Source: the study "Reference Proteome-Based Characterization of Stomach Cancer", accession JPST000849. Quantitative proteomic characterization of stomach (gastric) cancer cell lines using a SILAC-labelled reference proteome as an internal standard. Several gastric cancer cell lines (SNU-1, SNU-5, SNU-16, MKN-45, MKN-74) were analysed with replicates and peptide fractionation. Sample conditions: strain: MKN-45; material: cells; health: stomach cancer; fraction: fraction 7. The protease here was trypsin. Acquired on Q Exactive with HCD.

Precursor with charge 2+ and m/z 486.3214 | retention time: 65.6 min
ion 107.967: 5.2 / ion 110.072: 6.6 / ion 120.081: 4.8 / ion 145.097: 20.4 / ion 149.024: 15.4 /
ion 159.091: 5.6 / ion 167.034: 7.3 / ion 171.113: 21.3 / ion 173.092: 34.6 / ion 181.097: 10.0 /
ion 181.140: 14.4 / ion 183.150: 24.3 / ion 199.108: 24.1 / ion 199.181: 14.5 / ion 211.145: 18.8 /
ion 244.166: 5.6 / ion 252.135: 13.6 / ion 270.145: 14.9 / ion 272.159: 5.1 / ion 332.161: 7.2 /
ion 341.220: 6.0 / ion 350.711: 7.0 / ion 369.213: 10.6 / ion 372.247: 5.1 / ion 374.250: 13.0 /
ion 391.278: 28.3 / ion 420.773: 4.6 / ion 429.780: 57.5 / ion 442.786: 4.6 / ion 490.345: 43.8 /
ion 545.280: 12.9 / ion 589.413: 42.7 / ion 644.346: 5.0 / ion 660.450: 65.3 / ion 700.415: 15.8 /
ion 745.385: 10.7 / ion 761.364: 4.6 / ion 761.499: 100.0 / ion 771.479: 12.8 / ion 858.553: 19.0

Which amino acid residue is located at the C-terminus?
It is arginine (R).

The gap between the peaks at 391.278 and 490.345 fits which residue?
The step is 99.067; valine (V) has residue mass 99.068 and matches it.

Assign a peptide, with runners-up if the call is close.
LPTAVVPLR[Label:13C(6)] - 99%

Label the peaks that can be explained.
761.499 [y7], 660.450 [y6], 429.780 [y8^2], 490.345 [y4], 589.413 [y5], 173.092 [int TA], 391.278 [y3], 183.150 [a2], 199.108 [int PT], 171.113 [int AV], 145.097 [int TA-CO], 858.553 [y8], 211.145 [b2], 270.145 [int PTA], 181.140 [y1], 252.135 [int PTA-H2O], 374.250 [y3-NH3], 369.213 [int PTAV], 181.097 [int PT-H2O], 272.159 [int TAV], 372.247 [y7-H2O^2], 420.773 [y8-H2O^2]

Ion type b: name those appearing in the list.
b2.